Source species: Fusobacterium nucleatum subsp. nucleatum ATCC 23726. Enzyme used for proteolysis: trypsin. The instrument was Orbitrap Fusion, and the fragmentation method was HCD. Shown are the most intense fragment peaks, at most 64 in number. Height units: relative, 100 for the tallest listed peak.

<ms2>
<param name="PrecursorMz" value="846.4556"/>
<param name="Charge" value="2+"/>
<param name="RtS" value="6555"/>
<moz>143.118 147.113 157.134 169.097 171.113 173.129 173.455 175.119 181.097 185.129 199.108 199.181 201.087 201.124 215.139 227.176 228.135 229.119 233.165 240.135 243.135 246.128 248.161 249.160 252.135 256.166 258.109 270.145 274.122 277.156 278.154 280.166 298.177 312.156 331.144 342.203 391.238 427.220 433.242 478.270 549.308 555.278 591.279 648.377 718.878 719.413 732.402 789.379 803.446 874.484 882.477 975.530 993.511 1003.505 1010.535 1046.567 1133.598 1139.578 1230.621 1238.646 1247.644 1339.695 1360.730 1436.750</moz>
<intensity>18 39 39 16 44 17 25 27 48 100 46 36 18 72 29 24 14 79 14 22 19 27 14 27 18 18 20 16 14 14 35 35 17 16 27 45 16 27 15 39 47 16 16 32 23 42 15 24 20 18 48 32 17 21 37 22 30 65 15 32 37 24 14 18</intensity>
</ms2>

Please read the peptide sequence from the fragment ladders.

Since the precursor at m/z 846.4556 has charge 2+, its neutral mass is 1690.897 Da.

Start at 19.018 (water plus a proton) and follow the y series from the C-terminus:
y1 147.113: +128.095 = K
y2 278.154: +131.041 = M
y3 391.238: +113.084 = L/I
y4 478.270: +87.032 = S
y5 549.308: +71.038 = A
y6 648.377: +99.069 = V
y7 719.413: +71.036 = A
y8 882.477: +163.064 = Y
y9 1010.535: +128.058 = Q
y10 1139.578: +129.043 = E
y11 1238.646: +99.068 = V
y12 1339.695: +101.049 = T
y13 1436.750: +97.055 = P
Difference between MH+ and the last y ion: 255.15 = a mass that would fit R + V

The b-ion series, read from the N-terminus, with a start of 1.007 (one proton):
b2 185.129: +184.122 = a mass that would fit A + L/I
b3 256.166: +71.037 = A

Putting the steps together: <gap 184.122>APTVEQYAVASLMK. This is not a full sequence. Leu and Ile weigh the same, so both are written L.

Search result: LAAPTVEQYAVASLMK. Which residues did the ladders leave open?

184.122 = LA (calculated 184.121)
Total: 1690.896 Da calculated, 1690.897 Da from the precursor.

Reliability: firm
Identified fragments:
147.113,y1
278.154,y2
391.238,y3
478.270,y4
549.308,y5
648.377,y6
719.413,y7
882.477,y8
1010.535,y9
1139.578,y10
1238.646,y11
1339.695,y12
1436.750,y13
718.878,y13²⁺
185.129,b2
256.166,b3
993.511,y9-NH3
157.134,a2
240.135,int AAP
252.135,int APT-H2O
270.145,int APT
280.166,int PTV-H2O
298.177,int PTV
427.220,int PTVE
555.278,int PTVEQ